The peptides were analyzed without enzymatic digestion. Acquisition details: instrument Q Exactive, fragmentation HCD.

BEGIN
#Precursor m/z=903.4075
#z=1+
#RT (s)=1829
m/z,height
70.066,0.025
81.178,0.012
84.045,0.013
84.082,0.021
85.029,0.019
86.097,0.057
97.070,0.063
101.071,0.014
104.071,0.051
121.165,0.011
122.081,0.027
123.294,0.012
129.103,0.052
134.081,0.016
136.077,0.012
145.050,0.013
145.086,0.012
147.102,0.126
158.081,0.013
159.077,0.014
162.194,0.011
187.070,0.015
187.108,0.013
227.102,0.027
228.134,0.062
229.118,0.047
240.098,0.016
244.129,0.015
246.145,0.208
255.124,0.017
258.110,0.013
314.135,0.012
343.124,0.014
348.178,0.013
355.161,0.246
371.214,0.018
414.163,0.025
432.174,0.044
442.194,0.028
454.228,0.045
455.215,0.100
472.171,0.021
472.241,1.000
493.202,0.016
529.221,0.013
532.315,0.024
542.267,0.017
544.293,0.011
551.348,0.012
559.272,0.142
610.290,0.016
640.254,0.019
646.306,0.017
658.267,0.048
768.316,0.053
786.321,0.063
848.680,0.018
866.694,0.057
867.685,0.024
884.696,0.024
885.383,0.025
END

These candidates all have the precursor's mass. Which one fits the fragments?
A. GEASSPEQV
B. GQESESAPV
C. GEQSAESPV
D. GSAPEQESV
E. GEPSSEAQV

A, that is, GEASSPEQV.

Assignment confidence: 0.99
Annotated peaks:
70.066,imm(P)
84.045,imm(E-H2O)
101.071,imm(Q)
159.077,a2
187.070,b2
227.102,internal PE
228.134,y2-H2O
246.145,y2
258.110,b3
314.135,internal SPE
355.161,internal PEQ
414.163,b5-H2O
432.174,b5
442.194,internal SPEQ
454.228,y4-H2O
455.215,y4-NH3
472.241,y4
529.221,b6
559.272,y5
640.254,b7-H2O
646.306,y6
658.267,b7
768.316,b8-H2O
786.321,b8
885.383,precursor-H2O